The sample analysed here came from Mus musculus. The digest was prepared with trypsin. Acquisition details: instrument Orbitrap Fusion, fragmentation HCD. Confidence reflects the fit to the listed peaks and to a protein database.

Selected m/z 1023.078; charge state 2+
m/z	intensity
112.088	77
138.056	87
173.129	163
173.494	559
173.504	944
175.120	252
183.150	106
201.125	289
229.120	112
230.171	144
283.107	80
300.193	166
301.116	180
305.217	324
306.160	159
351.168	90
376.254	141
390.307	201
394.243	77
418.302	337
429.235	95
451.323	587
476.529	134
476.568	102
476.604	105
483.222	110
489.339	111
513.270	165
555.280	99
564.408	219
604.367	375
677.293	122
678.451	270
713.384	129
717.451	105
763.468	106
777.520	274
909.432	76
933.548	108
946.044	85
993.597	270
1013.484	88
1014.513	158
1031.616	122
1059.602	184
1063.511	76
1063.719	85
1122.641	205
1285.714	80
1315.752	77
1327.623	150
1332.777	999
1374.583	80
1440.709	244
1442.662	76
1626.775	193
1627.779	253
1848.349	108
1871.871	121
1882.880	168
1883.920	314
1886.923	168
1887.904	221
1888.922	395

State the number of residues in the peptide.
It has 16 residues.

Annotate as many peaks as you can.
451.32 [y1]; 564.41 [y2]; 678.45 [y3]; 777.52 [y4]; 993.60 [y6]; 1122.64 [y7]; 1332.78 [y9]; 201.13 [b2]; 300.19 [b3]; 429.24 [b4]; 713.38 [b7]; 1315.75 [y9-NH3]; 173.13 [a2]; 283.11 [int. EGN-H2O]; 301.12 [int. EGN]; 305.22 [intact tag]

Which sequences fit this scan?
TVVEGNIPIESEVNLK(tmtpro)
Reliability: 0.99